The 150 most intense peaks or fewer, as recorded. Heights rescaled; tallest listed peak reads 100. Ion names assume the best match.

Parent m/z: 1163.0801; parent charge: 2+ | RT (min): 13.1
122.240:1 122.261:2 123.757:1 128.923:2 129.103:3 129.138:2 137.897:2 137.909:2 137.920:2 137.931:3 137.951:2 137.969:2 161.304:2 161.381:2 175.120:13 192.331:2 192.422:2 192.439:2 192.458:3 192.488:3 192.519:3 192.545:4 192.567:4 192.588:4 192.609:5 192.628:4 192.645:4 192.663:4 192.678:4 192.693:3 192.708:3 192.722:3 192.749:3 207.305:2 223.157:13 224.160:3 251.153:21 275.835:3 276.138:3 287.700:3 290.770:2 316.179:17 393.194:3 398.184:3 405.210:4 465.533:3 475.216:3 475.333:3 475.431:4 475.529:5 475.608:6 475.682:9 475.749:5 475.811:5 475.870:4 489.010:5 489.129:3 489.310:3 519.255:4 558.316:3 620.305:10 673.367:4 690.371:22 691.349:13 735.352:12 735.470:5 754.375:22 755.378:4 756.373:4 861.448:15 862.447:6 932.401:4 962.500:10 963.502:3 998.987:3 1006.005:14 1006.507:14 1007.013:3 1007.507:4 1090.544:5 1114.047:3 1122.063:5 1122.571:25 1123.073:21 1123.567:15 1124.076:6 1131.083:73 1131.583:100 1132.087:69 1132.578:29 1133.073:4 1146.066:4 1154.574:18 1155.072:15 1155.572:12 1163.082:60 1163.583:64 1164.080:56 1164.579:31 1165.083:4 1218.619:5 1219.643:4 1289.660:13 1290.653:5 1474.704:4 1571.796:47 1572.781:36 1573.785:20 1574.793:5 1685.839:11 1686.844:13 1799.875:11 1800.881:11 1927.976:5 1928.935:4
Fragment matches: y1 +R = 175.120; y3 +TE = 405.210; y4 +N = 519.255; y5 +T = 620.305; y6 +A = 691.349; y8 +GL = 861.448; y9 +T = 962.500; y10 +Q = 1090.544; y11 +Q = 1218.619; y12 +A = 1289.660; y15 +PGQ = 1571.796; y16 +N = 1685.839; y17 +N = 1799.875; y18 +K = 1927.976; b2 +HL = 251.153; b3 +M[Oxidation] = 398.184; b6 +KNN = 754.375; b6-64 = 690.371; a2 = 223.157; precursor-64^2+ = 1131.083; precursor-17^2+ = 1154.574; precursor^2+ = 1163.082; a2 M+1 = 224.160; b6 M+1 = 755.378; y8 M+1 = 862.447; y9 M+1 = 963.502; precursor-64^2+ M+1 = 1131.583; precursor-64^2+ M+2 = 1132.087; precursor-17^2+ M+1 = 1155.072; precursor-17^2+ M+2 = 1155.572; precursor^2+ M+1 = 1163.583; precursor^2+ M+2 = 1164.080; precursor^2+ M+3 = 1164.579; y12 M+1 = 1290.653; y16 M+1 = 1686.844; y17 M+1 = 1800.881
Possible peptides:
1. HLM[Oxidation]KNNPGQAQQTGLATNTER - 99%
Mods: oxidation on M3 | Formula: C94H157N33O34S | Calculated monoisotopic mass: 2324.1291 Da | Share of listed intensity explained: 64% | Cleavages seen: 15 of 20 | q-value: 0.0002 | Protein match: Protein SLX4IP (SLX4IP, Q5VYV7) | Taxon: Homo sapiens | Precursor neutral mass: 2324.146 Da

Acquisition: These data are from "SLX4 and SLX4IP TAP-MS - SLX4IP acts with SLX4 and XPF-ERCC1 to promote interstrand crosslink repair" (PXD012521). Sample source (organism): Homo sapiens. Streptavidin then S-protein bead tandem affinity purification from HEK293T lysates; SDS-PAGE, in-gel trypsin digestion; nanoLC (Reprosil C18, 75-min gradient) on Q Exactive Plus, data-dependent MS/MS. The sample: strain: HEK293T; material: cells; genotype: stable expression of C-terminal SFB-tagged SLX4IP; treatment: mitomycin C; dose: 100 ng/ml; time: 24 h; extract: tandem affinity purification (streptavidin and S-protein beads). Proteins were proteolysed with trypsin. Fragmentation used: HCD.